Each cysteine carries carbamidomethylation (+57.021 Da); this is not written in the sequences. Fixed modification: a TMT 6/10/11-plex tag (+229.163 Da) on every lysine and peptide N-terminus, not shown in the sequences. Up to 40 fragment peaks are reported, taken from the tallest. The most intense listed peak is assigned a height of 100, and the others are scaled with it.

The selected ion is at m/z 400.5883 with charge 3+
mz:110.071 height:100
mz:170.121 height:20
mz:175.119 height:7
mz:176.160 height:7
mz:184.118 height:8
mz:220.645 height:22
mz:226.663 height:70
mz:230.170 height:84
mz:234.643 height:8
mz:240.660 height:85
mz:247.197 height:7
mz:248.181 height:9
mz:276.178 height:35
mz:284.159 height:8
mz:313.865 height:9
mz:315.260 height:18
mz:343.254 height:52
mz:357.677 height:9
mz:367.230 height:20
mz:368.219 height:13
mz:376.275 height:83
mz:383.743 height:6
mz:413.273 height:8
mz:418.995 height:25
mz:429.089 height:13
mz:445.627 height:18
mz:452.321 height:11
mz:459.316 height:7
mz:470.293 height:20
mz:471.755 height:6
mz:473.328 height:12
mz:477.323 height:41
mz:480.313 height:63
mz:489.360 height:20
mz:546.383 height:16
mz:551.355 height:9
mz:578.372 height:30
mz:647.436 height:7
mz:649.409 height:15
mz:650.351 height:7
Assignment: LHAATTK, 0.99
Monoisotopic mass: 1198.7440 Da | Matched intensity: 63% | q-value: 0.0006 | From protein: V-type proton ATPase subunit C 1 (Atp6v1c1, Q5FVI6) | Residues: 22-28 | Species: Rattus norvegicus
Matched peaks: 110.07 -> imm H, 240.66 -> b2²⁺, 230.17 -> tag ion, 376.28 -> y1, 480.31 -> b2, 343.25 -> b1, 477.32 -> y2, 276.18 -> b3²⁺, 578.37 -> y3, 315.26 -> a1, 649.41 -> y4, 452.32 -> a2, 551.36 -> b3, 459.32 -> y2-H2O

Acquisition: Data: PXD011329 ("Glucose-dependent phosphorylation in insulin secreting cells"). In terms of species, the sample is from Rattus norvegicus. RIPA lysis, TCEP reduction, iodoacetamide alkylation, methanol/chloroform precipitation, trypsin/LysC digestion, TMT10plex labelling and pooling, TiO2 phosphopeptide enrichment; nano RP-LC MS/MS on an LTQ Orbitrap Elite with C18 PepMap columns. Recorded for this sample: strain: INS-1E; material: cell lysate; medium: Krebs-Ringer bicarbonate HEPES buffer; multiplexed conditions: high glucose 16.7 mM and low glucose 2.5 mM at 5, 30 and 60 min. The peptides come from proteins digested with trypsin. Spectrometer: LTQ Orbitrap Elite.